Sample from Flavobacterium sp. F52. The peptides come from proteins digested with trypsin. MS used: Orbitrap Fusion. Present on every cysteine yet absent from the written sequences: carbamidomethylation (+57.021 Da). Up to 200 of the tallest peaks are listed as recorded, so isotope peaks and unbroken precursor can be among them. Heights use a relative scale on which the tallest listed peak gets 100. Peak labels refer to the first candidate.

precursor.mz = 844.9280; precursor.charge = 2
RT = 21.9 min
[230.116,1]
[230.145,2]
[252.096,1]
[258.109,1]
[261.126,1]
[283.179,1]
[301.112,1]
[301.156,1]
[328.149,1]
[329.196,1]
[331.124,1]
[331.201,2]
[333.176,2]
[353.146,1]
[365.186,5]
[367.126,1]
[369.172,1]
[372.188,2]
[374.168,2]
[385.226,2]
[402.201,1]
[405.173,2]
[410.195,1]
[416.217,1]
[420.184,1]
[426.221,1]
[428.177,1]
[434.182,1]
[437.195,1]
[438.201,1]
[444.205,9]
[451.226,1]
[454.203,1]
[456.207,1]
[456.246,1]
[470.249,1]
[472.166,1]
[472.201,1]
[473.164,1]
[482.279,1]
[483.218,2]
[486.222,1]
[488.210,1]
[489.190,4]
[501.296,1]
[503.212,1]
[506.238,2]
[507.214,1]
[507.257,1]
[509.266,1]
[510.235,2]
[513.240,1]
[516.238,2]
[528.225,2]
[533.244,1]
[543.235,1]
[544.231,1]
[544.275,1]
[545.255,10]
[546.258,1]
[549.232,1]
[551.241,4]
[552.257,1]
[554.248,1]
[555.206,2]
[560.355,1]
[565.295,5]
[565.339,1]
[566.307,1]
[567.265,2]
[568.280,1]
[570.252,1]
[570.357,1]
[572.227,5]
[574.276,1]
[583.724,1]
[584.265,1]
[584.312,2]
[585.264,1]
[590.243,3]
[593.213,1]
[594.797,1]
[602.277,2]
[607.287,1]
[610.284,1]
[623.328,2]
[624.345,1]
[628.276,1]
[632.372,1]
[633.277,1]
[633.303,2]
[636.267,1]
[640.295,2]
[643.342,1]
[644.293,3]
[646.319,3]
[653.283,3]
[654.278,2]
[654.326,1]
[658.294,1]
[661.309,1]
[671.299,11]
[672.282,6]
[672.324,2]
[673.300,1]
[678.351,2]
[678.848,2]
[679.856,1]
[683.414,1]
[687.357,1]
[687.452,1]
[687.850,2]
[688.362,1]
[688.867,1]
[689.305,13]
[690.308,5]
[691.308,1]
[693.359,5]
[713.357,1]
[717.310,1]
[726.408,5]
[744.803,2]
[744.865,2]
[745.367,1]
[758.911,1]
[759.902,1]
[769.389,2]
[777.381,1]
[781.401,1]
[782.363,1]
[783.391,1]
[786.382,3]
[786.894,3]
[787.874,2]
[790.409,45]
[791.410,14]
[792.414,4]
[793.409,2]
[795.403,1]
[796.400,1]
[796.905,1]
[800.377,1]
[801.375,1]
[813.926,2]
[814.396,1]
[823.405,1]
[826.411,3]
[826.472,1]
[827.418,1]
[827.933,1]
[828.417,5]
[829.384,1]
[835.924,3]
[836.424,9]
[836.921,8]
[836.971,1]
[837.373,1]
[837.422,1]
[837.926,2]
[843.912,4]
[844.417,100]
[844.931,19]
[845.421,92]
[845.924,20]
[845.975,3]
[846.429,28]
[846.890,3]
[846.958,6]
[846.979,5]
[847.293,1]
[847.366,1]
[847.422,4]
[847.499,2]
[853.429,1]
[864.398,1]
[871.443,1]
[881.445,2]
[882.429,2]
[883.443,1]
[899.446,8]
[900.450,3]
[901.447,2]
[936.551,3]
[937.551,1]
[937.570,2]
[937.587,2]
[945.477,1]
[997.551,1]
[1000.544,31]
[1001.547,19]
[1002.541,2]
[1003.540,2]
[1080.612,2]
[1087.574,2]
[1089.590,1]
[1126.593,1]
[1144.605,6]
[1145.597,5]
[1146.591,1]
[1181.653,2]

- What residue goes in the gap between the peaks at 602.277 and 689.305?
  Gap 87.028: serine (S), residue mass 87.032.

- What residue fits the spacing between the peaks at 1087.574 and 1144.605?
  Spacing 57.031 -> glycine (G), residue mass 57.021.

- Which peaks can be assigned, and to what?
  y3 +M(+15.99)AK at 365.186 | y5 +TV at 565.295 | y7 +GA at 693.359 | y8 +P at 790.409 | y10 +PL at 1000.544 | y11 +S at 1087.574 | y12 +G at 1144.605 | y13++ +T at 623.328 | y14++ +Q at 687.357 | y15++ +D at 744.865 | y16++ +T at 795.403 | b4 at 444.205 | b5 +T at 545.255 | b6 +G at 602.277 | b7 +S at 689.305 | b9 +PL at 899.446 | y8-CH4SO at 726.408 | y10-CH4SO at 936.551 | y12-H2O at 1126.593 | y13-CH4SO at 1181.653 | y14-H2O++ at 678.351 | y14-NH3++ at 678.848 | y16-H2O++ at 786.382 | y16-NH3++ at 786.894 | b5-NH3 at 528.225 | b6-H2O at 584.265 | b7-H2O at 671.299 | b7-NH3 at 672.282 | b9-H2O at 881.445 | b9-NH3 at 882.429 | a7 at 661.309 | p-H2O++ at 835.924 | p-NH3++ at 836.424 | p++ at 844.931 | internal-QTGS at 374.168 | b5 isotope at 546.258 | b7 isotope at 690.308 | b7 2nd isotope at 691.308 | y15++ isotope at 745.367 | y8 isotope at 791.410 | y8 2nd isotope at 792.414 | p-NH3++ isotope at 836.921 | p-NH3++ 2nd isotope at 837.422 | p-NH3++ 3rd isotope at 837.926 | b9 isotope at 900.450 | b9 2nd isotope at 901.447 | y10-CH4SO isotope at 937.551 | y10 isotope at 1001.547

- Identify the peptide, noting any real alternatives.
  VTDQTGSPLPGATVM(+15.99)AK, probability 99%